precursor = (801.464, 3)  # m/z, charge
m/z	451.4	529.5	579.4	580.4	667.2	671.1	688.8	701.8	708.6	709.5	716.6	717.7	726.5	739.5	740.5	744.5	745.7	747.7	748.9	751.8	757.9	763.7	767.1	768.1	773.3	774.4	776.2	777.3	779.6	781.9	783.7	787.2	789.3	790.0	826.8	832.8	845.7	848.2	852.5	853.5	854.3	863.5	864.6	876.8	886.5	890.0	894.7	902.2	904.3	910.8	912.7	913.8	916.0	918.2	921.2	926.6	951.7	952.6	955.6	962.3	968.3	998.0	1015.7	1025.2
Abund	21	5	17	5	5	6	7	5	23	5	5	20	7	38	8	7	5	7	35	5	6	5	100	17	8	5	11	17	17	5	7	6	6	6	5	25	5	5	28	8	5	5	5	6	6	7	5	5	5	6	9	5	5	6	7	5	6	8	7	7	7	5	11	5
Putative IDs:
1) (tmtpro)-WLLQGIFSTTVLC(cam)QK(tmtpro) (99%)
PTMs: a TMTpro tag on the N-terminus, carbamidomethylation on C13 and a TMTpro tag on K15; Formula: C99[13C]14H182N22[15N]4O28S; Theoretical neutral mass: 2401.3689 Da; Explained intensity: 48%; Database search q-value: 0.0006; Source protein: Large neutral amino acids transporter small subunit 1 (SLC7A5, Q01650); Protein positions: 484-498; Taxon: Homo sapiens; Observed mass: 2401.370 Da
Ions assigned:
451.4: y1
579.4: y2
739.5: y3
852.5: y4
779.6: y11^2
845.7: b4
1015.7: b6
776.2: b11^2
832.8: b12^2
912.7: b13^2
767.1: b11-H2O^2
717.7: b10-H2O^2 or b3
580.4: y2 isotope
740.5: y3 isotope
853.5: y4 isotope

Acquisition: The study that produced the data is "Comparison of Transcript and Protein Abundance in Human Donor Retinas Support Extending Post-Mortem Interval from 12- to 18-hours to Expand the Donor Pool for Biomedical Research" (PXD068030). The biological source of the sample is Homo sapiens. Sample details: material: retina (macular punch inferior to fovea); mixed in multiplex: post-mortem interval 12 h and 18 h, 7 donors; fraction: high pH fraction 50% acetonitrile. The protein sample was treated with trypsin for digestion. Mass spectrometer: Orbitrap Eclipse. Fragmentation method: CID. Fragment m/z values are accurate only to about 0.5.